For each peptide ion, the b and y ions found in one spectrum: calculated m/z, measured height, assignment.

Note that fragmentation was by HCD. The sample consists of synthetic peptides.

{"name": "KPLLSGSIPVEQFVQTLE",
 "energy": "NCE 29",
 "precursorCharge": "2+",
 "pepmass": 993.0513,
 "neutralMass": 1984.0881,
 "mz": [148.060,226.155,261.145,339.239,362.192,447.276,452.323,490.251,496.811,539.355,561.332,589.319,596.377,625.361,683.409,698.895,736.388,748.430,796.493,812.459,862.983,893.545,919.525,992.614,1121.656,1189.610,1249.715,1396.783,1495.852],
 "relInt": [13,5,19,6,16,3,14,30,2,7,9,7,4,31,16,32,2,12,100,5,14,2,1,18,15,8,15,8,8],
 "ann": ["y1+","b2+","y2+","b3+","y3+","b9++","b4+","y4+","b10++","b5+","b11++","y5+","b6+","b12++","b7+","b13++","y6+","b14++","b8+","b15++","b16++","b9+","b17++","b10+","b11+","y10+","b12+","b13+","b14+"]}

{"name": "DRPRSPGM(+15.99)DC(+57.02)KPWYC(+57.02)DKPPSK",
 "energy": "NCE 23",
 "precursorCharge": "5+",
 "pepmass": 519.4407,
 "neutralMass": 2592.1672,
 "mz": [147.113,214.629,278.676,306.664,331.198,416.205,426.538,428.250,439.533,469.236,514.733,522.579,533.910,588.264,590.776,594.748,639.303,658.795,671.372,679.950,722.649],
 "relInt": [6,6,5,2,3,3,16,17,9,3,100,98,5,7,5,17,31,9,3,15,9],
 "ann": ["y1+","y4++","y5++","b5++","y3+","y7++","y10+++","y4+","b11+++","y11+++","b9++","y12+++","b13+++","b14+++","y9++","b10++","y10++","b11++","y6+","b16+++","b17+++"]}

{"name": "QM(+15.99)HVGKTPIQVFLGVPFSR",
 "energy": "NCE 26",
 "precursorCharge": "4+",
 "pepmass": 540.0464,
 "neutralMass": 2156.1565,
 "mz": [175.119,253.640,262.151,409.219,448.226,461.580,506.272,518.282,605.341,618.332,662.362,691.866,748.408,775.446,776.919,826.453,895.445],
 "relInt": [4,82,6,9,3,8,100,9,3,17,19,15,5,5,71,19,6],
 "ann": ["y1+","y4++","y2+","y3+","b8++","b12+++","y4+","b14+++","y5+","b11++","y6+","b12++","b13++","y7+","b14++","b15++","b8+"]}

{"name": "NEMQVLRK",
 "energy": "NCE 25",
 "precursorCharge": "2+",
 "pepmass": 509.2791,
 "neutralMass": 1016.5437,
 "mz": [147.113,244.093,375.133,387.736,416.298,452.258,515.366,643.425,774.465,871.445],
 "relInt": [13,74,11,29,13,33,31,64,100,9],
 "ann": ["y1+","b2+","b3+","y6++","y3+","y7++","y4+","y5+","y6+","b7+"]}

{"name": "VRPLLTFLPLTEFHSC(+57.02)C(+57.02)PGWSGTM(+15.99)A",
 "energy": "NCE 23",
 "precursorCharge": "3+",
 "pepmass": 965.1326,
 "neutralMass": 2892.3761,
 "mz": [237.090,338.138,395.159,470.803,482.192,668.271,822.345,940.598,956.511,1036.526,1113.564,1206.603,1250.119,1278.630,1329.154],
 "relInt": [48,19,30,7,56,8,49,20,13,80,24,100,51,17,22],
 "ann": ["y2+","y3+","y4+","b8++","y5+","y6+","y8+","b8+","b16++","b17++","b19++","b20++","b21++","b22++","b23++"]}

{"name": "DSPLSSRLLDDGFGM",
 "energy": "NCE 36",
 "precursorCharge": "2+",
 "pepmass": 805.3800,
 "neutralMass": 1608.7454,
 "mz": [150.058,203.066,207.080,300.119,354.148,411.170,413.203,428.730,485.272,500.235,526.197,628.810,641.224,704.350,743.368,754.308,856.452,969.536,1023.493,1084.563,1110.525,1197.557,1199.590,1256.612,1310.641,1403.680,1407.694,1460.702],
 "relInt": [63,13,100,11,16,4,10,1,2,4,3,4,3,11,22,1,15,37,6,29,16,37,21,45,8,9,4,4],
 "ann": ["y1+","b2+","y2+","b3+","y3+","y4+","b4+","b8++","b9++","b5+","y5+","b12++","y6+","y13++","b7+","y7+","b8+","b9+","y9+","b10+","y10+","y11+","b11+","b12+","y12+","b13+","y13+","b14+"]}

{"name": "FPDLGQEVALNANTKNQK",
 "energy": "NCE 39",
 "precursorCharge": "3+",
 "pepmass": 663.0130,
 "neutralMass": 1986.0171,
 "mz": [147.113,195.111,245.128,275.171,309.682,360.155,366.704,389.214,402.222,459.244,473.239,515.786,517.309,530.261,551.304,600.838,618.357,658.320,665.360,729.389,732.400,757.900,787.362,803.437,871.955,886.430,917.480,957.468,1030.564,1070.552,1101.601,1200.670,1329.712],
 "relInt": [31,5,25,17,5,80,8,92,11,17,30,9,41,23,9,3,48,45,2,2,51,6,100,47,2,26,62,18,26,3,33,10,5],
 "ann": ["y1+","y3++","b2+","y2+","y5++","b3+","y6++","y3+","y7++","y8++","b4+","y9++","y4+","b5+","y10++","y11++","y5+","b6+","y12++","y13++","y6+","y14++","b7+","y7+","y16++","b8+","y8+","b9+","y9+","b10+","y10+","y11+","y12+"]}

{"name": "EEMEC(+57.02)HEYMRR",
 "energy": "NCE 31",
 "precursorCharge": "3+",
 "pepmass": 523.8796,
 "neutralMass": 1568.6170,
 "mz": [175.119,231.634,259.092,313.166,331.220,377.687,390.133,446.216,462.261,526.232,590.753,625.324,656.273,698.260,720.794,754.366],
 "relInt": [8,1,7,7,1,10,1,27,1,67,79,2,100,1,15,1],
 "ann": ["y1+","y3++","b2+","y4++","y2+","y5++","b3+","y6++","y3+","y7++","y8++","y4+","y9++","b10++","y10++","y5+"]}

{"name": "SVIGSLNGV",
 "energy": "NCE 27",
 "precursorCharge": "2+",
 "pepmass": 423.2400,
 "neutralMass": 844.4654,
 "mz": [118.086,187.108,659.372,728.394],
 "relInt": [24,50,100,19],
 "ann": ["y1+","b2+","y7+","b8+"]}

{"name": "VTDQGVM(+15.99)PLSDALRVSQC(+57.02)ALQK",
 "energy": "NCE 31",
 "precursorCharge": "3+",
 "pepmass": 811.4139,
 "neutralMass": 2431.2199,
 "mz": [147.113,201.123,275.171,316.150,444.209,459.293,501.230,600.299,619.323,637.356,738.385,843.454,916.971,995.016],
 "relInt": [35,60,17,10,12,8,21,13,10,12,7,100,44,25],
 "ann": ["y1+","b2+","y2+","b3+","b4+","y4+","b5+","b6+","y5+","y11++","y13++","y15++","y16++","y18++"]}

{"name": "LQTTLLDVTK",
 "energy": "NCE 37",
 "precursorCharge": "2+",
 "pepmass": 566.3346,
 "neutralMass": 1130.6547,
 "mz": [147.113,242.150,248.160,343.198,344.716,347.229,395.239,444.245,462.256,557.329,575.340,670.413,688.424,789.472,890.519,1018.578],
 "relInt": [34,100,76,13,1,62,1,10,76,6,71,2,35,32,73,3],
 "ann": ["y1+","b2+","y2+","b3+","y6++","y3+","y7++","b4+","y4+","b5+","y5+","b6+","y6+","y7+","y8+","y9+"]}